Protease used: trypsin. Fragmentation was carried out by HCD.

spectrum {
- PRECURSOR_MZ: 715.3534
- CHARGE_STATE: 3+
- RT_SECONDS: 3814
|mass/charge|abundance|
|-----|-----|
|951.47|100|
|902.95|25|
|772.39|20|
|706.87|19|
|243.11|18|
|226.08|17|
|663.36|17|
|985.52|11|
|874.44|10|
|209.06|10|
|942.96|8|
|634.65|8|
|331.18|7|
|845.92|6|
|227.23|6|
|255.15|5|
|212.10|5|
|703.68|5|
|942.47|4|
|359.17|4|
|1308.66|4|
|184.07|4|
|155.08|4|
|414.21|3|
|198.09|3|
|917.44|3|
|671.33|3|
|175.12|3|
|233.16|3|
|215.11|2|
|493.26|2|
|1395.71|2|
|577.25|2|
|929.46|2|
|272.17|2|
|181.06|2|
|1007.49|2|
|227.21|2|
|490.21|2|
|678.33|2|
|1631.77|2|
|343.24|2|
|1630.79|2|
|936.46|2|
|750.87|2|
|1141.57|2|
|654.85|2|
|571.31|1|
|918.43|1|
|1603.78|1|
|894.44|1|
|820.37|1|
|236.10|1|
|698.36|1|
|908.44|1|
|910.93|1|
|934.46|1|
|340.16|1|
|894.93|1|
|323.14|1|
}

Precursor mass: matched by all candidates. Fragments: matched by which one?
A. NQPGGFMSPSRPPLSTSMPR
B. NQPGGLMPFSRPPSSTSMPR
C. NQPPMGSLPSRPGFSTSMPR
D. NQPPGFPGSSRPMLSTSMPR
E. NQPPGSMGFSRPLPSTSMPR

Chosen: A (NQPGGFMSPSRPPLSTSMPR). How many b and y ions match? 15 for A, 10 for B, 7 for C, 7 for D and 10 for E.

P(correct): 99%
Identified fragments:
y18++: 951.47
y17++: 902.95
y14++: 772.39
y13++: 706.87
b2: 243.11
b2-NH3: 226.08
y12++: 663.36
y9: 985.52
y16++: 874.44
y18-NH3++: 942.96
y18+++: 634.65
y15++: 845.92
y2-NH3: 255.15
int. PGG: 212.10
y18-H2O++: 942.47
int. PGGF: 359.17
int. PG: 155.08
y1: 175.12
a2: 215.11
y9++: 493.26
y13-NH3: 1395.71
int. PGGFMS: 577.25
y2: 272.17
int. PGGFM: 490.21
y6: 678.33
y12-NH3++: 654.85
y10++: 571.31
y13-NH3++: 698.36
b3: 340.16
b3-NH3: 323.14